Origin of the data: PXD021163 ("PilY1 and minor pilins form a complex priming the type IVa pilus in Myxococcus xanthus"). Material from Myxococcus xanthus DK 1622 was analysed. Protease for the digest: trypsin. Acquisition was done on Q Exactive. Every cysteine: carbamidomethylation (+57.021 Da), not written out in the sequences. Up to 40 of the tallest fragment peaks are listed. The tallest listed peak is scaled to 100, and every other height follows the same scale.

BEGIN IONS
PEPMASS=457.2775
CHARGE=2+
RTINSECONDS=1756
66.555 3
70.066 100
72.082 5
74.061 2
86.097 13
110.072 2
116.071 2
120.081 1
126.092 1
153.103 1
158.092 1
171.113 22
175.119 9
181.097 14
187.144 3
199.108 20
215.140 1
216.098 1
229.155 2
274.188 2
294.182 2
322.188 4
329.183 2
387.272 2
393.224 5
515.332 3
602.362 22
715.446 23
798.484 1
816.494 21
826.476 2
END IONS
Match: PTISQLVR
Conf.: 0.99
Mods: none | Calculated mass: 912.5393 Da | Explained intensity: 92% | Cleavages seen: 7 of 7 | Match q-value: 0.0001 | Protein: Small ribosomal subunit protein uS12 (rpsL, Q1D779) | Protein positions: 2-9 | Observed mass: 912.540 Da | Order taken from the database: none
Peak identities:
ion	m/z
y1	175.119
y2	274.188
y3	387.272
y4	515.332
y5	602.362
y6	715.446
y7	816.494
b2	199.108
y1-17	158.092
y7-18	798.484
b2-18	181.097
b3-18	294.182
a2	171.113
TI-28 internal	187.144
TI internal	215.140
SQ internal	216.098
ISQ internal	329.183
immonium P	70.066
immonium V	72.082
immonium T	74.061
immonium L/I	86.097